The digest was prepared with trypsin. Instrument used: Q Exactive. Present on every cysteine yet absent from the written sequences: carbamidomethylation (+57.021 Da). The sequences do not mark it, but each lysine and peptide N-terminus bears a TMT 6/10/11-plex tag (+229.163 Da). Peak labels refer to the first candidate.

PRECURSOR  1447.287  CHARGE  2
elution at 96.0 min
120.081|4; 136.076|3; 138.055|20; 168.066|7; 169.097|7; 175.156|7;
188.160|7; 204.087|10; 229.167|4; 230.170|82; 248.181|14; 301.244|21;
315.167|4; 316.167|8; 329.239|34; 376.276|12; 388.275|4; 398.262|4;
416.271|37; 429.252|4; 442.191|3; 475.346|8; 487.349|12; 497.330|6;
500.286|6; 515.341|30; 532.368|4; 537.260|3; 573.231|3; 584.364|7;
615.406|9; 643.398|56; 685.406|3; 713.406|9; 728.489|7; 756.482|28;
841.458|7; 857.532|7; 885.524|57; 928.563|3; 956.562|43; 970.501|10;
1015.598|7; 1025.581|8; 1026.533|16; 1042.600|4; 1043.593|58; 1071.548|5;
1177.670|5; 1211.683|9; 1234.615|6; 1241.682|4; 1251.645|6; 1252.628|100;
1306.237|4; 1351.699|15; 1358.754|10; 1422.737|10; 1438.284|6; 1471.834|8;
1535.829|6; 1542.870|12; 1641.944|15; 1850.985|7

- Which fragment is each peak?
  120.08 imm. F, 136.08 imm. Y, 169.10 internal PA, 230.17 intact tag, 301.24 a1, 315.17 internal SVQ, 316.17 internal PAF, 329.24 b1, 388.28 a2, 398.26 b2-H2O, 416.27 b2, 429.25 internal PAFL, 487.35 a3, 497.33 b3-H2O, 500.29 internal PAFLA, 515.34 b3, 584.36 internal PEK, 615.41 a4, 643.40 b4, 713.41 internal PEKE, 728.49 a5, 756.48 b5, 841.46 internal PEKEQ, 857.53 a6, 885.52 b6, 928.56 a7, 956.56 b7, 970.50 internal PEKEQE, 1015.60 a8, 1025.58 b8-H2O, 1026.53 y6, 1043.59 b8, 1177.67 b18++, 1211.68 b10, 1234.62 y8-H2O, 1252.63 y8, 1351.70 y9, 1358.75 b11, 1422.74 y10, 1438.28 parent-H2O++, 1471.83 b12, 1535.83 y11, 1542.87 b13, 1641.94 b14, 1850.99 y14

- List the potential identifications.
  VSVQLEASPAFLAVPEKEQETY [99%]

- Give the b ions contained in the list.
  b1, b2, b3, b4, b5, b6, b7, b8, b10, b11, b12, b13, b14 and b18.

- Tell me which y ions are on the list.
  y6, y8, y9, y10, y11 and y14.

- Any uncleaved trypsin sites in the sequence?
  1 skipped, after K17.